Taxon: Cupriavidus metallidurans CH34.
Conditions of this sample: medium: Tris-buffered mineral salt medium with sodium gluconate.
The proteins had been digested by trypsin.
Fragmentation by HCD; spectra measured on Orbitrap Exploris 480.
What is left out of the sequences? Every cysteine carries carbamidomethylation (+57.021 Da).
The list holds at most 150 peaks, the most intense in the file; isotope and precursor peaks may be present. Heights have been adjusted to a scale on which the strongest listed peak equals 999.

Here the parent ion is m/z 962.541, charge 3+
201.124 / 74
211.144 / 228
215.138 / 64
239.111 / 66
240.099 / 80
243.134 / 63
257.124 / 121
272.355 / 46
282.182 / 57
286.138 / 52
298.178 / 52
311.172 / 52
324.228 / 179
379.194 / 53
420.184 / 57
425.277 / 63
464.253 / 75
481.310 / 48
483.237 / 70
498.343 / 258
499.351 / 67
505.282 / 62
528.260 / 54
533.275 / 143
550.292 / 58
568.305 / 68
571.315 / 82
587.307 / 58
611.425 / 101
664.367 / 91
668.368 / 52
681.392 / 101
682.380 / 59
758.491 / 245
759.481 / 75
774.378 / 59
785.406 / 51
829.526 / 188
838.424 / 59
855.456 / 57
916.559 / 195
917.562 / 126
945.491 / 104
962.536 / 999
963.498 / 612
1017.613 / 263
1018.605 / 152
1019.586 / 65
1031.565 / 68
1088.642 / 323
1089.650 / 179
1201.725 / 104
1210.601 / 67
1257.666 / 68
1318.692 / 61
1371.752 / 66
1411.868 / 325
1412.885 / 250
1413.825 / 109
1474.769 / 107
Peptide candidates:
1. QQPTIIYTLTDEAPLLATSAFLPIIR, 99%
Mods: none; Theoretical neutral mass: 2884.5950 Da; Intensity explained: 61%; Bonds covered: 13 of 25; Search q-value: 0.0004; Source protein: Isocitrate dehydrogenase [NADP] (icdA, Q1LGX5); Organism: Cupriavidus metallidurans; Neutral mass: 2884.601 Da; Termini: one end was not made by the enzyme
Ion assignments: 211.14 -> int PL | 215.14 -> int TI | 239.11 -> b2-H2O | 240.10 -> b2-NH3 | 257.12 -> b2 | 282.18 -> int APL | 324.23 -> int PLL | 425.28 -> int PTII | 481.31 -> y4-NH3 | 498.34 -> y4 | 499.35 -> y4 isotope | 550.29 -> b5-H2O | 568.31 -> b5 | 611.43 -> y5 | 664.37 -> b6-NH3 | 681.39 -> b6 | 758.49 -> y6 | 829.53 -> y7 | 916.56 -> y8 | 917.56 -> y8 isotope | 945.49 -> b8 | 962.54 -> precursor 3+ | 1017.61 -> y9 | 1088.64 -> y10 | 1089.65 -> y10 isotope | 1201.73 -> y11 | 1411.87 -> y13